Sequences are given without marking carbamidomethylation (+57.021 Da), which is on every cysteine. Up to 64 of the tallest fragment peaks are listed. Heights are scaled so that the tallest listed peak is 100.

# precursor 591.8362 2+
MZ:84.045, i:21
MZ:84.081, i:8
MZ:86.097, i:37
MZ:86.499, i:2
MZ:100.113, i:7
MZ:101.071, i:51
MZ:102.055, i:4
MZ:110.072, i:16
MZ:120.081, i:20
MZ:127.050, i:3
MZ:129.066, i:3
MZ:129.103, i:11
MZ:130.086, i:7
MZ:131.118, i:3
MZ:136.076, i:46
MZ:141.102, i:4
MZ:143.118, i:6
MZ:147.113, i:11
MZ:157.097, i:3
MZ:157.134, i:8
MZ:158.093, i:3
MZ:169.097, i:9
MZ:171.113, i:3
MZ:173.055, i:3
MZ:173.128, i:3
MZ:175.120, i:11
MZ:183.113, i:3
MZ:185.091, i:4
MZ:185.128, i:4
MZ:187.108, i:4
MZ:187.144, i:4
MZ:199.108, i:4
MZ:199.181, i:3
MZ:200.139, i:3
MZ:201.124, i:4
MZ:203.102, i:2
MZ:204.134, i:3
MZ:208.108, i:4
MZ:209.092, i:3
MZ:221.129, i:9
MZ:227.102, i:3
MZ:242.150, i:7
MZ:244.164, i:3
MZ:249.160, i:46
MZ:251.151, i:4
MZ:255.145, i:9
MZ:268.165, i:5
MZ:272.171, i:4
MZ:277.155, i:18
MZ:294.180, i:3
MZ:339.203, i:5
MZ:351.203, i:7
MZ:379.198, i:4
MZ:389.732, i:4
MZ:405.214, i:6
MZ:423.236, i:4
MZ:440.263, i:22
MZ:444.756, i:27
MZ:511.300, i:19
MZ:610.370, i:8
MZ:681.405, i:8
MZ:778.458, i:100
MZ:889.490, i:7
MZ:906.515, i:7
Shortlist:
- YLQPAVAPAPR [very high]
Cleavages seen: 8 of 10; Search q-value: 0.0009; From protein: 26S proteasome non-ATPase regulatory subunit 5 (CELE_F35G12.12, Q20058); Residues: 475-485; Taxon: Caenorhabditis elegans
Assigned peaks: 84.05 imm Q-NH3; 86.10 imm L/I; 101.07 imm Q; 136.08 imm Y; 141.10 internal-PA-CO; 143.12 internal-AV-CO; 158.09 y1-NH3; 169.10 internal-PA; 171.11 internal-AV; 175.12 y1; 242.15 internal-LQ; 249.16 a2; 255.15 y2-NH3; 268.17 internal-PAV; 272.17 y2; 277.16 b2; 339.20 internal-LQP; 389.73 y8++; 405.21 b3; 423.24 y4-NH3; 440.26 y4; 511.30 y5; 610.37 y6; 681.41 y7; 778.46 y8; 889.49 y9-NH3; 906.52 y9

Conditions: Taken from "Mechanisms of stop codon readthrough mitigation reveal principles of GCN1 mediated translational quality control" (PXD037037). The study's record names Caenorhabditis elegans and Homo sapiens. enzyme=trypsin. Instrument: Q Exactive HF (fragmentation by HCD).